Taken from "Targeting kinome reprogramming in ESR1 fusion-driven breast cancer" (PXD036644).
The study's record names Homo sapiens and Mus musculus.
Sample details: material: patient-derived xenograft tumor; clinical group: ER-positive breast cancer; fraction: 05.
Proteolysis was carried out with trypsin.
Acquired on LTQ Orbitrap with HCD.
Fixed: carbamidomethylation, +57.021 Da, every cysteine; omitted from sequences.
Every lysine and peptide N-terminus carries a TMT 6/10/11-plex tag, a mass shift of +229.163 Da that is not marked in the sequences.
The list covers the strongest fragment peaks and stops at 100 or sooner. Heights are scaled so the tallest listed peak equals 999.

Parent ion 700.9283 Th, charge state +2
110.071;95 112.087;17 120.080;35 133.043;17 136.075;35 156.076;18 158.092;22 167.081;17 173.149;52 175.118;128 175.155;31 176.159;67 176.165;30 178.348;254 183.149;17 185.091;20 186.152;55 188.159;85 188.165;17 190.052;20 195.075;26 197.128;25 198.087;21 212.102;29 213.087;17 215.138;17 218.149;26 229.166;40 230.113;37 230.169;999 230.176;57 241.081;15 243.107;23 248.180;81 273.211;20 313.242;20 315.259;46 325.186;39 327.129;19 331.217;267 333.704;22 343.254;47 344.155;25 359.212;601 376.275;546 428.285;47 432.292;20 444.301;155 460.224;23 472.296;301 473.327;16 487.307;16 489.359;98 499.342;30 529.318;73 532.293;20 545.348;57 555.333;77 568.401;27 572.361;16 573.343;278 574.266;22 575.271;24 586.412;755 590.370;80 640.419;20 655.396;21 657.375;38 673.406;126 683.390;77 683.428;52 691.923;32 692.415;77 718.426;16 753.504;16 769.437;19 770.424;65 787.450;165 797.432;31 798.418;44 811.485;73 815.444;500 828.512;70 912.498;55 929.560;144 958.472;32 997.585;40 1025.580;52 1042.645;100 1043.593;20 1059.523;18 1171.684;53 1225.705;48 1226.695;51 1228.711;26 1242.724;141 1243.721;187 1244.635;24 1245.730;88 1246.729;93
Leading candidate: ELTQNPLK (0.99)
Precursor error: -1.4 ppm | Share of listed intensity explained: 66% | Order not shown by the fragments: Q4-N5
Peak labels: intact tag (230.169); y3 (586.412); b1 (359.212); y1 (376.275); b5 (815.444); b2 (472.296); b3 (573.343); a1 (331.217); a5 (787.450); a2 (444.301); y6 (929.560); y7 (1042.645); y2 (489.359); b4-H2O (683.390); precursor-NH3^2 (692.415); b3-H2O (555.333); y5-NH3 (811.485); y5 (828.512); a3 (545.348); b6 (912.498); y4-NH3 (683.428); b7 (1025.580); b5-NH3 (798.418); a7 (997.585); int. NPL (325.186); int. TQ (230.113); precursor-H2O^2 (691.923); b5-H2O (797.432); int. NP (212.102); y3-H2O (568.401); int. TQN (344.155); int. LT-H2O (197.128); int. QN (243.107); int. LT (215.138)